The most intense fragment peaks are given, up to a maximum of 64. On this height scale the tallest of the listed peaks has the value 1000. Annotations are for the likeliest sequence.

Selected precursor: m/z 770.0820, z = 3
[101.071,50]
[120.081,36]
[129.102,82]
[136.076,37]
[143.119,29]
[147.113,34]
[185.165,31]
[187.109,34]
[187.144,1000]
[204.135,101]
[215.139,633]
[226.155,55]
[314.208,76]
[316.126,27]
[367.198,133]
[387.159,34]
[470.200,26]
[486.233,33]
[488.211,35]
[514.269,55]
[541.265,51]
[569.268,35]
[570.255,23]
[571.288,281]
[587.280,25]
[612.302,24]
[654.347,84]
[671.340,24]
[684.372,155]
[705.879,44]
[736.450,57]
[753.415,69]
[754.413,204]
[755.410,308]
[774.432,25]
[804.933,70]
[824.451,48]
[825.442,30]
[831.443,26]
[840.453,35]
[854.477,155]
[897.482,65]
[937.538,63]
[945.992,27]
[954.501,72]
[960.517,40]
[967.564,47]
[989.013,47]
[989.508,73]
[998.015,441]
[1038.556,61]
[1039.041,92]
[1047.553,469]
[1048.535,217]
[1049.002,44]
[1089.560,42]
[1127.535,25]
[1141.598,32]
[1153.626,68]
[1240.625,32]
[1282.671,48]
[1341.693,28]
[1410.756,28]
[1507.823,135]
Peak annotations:
147.11  y(1) +K
204.14  y(2) +G
367.20  y(3) +Y
514.27  y(4) +F
571.29  y(5) +G
684.37  y(6) +I
755.41  y(7) +A
854.48  y(8) +V
967.56  y(9) +I
1153.63  y(11) +GE
1282.67  y(12) +E
1410.76  y(13) +K
1507.82  y(14) +P
754.41  y(14)++
804.93  y(15)++ +T
840.45  y(16)++ +A
897.48  y(17)++ +N
954.50  y(18)++ +N
998.02  y(19)++ +S
1047.55  y(20)++ +V
215.14  b(2) +TL
314.21  b(3) +V
671.34  b(13)++
129.10  y(1)-H2O
187.11  y(2)-NH3
831.44  y(16)-H2O++
945.99  y(18)-NH3++
989.01  y(19)-H2O++
989.51  y(19)-NH3++
1039.04  y(20)-NH3++
612.30  b(6)-NH3
187.14  a(2)
226.16  internal-PK
316.13  internal-SNN
541.27  internal-PKEGE
654.35  internal-PKEGEI
120.08  imm F
136.08  imm Y
Interpretation: TLVSNNATPKEGEIVAIGFYGK
P(correct): 99%
Elemental formula: C104H166N26O33
Error: +5.7 ppm
Matched intensity: 82%
Bond coverage: 19 of 21
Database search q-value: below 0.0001
Neutral mass: 2307.224 Da
Looks chimeric with: RLQGPLAKGEAVEWSALDAAVK [z=3] - b(7) 736.45, y(8) 774.43, y(9) 960.52, y(10) 1089.56

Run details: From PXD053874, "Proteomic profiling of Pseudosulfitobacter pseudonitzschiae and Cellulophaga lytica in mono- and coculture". Species in the dataset: Cellulophaga lytica and Pseudosulfitobacter pseudonitzschiae. Experimental condition: material: cells from agar colonies; medium: RMAR agar (1.2% agar). The sample was digested using trypsin. For these measurements the instrument was Orbitrap Exploris 480 and fragmentation was done by HCD.